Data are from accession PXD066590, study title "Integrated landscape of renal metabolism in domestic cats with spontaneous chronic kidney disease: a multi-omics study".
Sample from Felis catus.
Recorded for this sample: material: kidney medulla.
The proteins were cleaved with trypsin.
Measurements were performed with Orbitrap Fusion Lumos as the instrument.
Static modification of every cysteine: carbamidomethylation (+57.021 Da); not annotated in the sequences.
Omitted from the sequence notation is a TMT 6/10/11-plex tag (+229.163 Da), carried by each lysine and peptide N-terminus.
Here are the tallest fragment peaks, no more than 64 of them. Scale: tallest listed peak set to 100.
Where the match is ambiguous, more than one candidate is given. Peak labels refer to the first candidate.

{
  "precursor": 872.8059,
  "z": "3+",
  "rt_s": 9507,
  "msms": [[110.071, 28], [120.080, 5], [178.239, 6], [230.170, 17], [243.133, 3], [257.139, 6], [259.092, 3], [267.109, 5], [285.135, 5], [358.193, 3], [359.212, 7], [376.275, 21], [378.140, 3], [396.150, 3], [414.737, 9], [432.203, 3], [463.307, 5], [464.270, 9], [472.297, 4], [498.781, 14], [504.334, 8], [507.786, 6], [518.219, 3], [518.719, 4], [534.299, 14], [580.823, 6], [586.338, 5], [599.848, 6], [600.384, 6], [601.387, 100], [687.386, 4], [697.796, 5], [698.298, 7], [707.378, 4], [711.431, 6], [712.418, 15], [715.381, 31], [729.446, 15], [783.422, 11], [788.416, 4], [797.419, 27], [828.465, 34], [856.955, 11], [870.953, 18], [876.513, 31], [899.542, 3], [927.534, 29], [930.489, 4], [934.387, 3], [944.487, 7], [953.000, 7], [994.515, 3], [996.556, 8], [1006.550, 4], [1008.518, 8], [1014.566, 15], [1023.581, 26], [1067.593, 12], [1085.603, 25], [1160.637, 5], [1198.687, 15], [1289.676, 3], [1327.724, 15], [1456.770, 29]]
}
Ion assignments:
mz,ion
376.275,y1
504.334,y2
601.387,y3
729.446,y4
876.513,y5
1023.581,y6
1160.637,y7
580.823,y7^2
1289.676,y8
359.212,b1
472.297,b2
586.338,b3
715.381,b4
828.465,b5
927.534,b6
1014.566,b7
1085.603,b8
1198.687,b9
1327.724,b10
1456.770,b11
797.419,b12^2
870.953,b13^2
944.487,b14^2
1008.518,b15^2
711.431,y4-H2O
712.418,y4-NH3
1006.550,y6-NH3
996.556,b7-H2O
1067.593,b8-H2O
788.416,b12-H2O^2
687.386,a4
899.542,a6
243.133,int EL
257.139,int HF-CO
259.092,int EE
267.109,int EH
285.135,int HF
378.140,int EEH-H2O
396.150,int EEH
432.203,int HFF
110.071,H immonium
120.080,F immonium
230.170,intact tag
Possible peptides:
1. ELNELVSAIEEHFFQPQK	0.99
Molecular formula: C114[13C]8H188N26[15N]2O35; Mass error: -1.6 ppm; Share of listed intensity explained: 81%; Bonds covered: 17 of 17; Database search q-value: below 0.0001; Precursor neutral mass: 2615.396 Da; Order taken from the database: none